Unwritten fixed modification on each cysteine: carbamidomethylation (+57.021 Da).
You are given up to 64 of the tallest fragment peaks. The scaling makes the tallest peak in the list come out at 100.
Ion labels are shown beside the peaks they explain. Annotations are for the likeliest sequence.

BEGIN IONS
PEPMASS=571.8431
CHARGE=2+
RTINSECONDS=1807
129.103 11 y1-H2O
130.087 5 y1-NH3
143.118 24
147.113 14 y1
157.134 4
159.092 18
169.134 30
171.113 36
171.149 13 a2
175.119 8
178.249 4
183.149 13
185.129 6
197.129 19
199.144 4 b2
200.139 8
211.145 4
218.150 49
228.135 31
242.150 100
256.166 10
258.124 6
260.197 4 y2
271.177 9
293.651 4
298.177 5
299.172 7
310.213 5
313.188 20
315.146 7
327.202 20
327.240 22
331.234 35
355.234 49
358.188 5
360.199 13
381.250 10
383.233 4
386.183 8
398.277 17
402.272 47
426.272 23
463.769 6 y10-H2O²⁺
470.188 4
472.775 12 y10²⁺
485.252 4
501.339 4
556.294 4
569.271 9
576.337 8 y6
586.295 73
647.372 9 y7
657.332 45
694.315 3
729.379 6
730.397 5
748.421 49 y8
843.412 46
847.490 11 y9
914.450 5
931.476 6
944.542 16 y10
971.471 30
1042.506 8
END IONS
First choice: VVPVTAGSATLK
P(correct): 90%
Elemental formula: C51H91N13O16
Monoisotopic mass: 1141.6707 Da
Precursor error: +0.9 ppm
Matched intensity: 15%
Bond coverage: 7 of 11
Order not shown by the fragments: G7-T10

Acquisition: Sample source (organism): Moorella thermoacetica ATCC 39073. Digested with trypsin. Instrument: Orbitrap Fusion Lumos (fragmentation by HCD).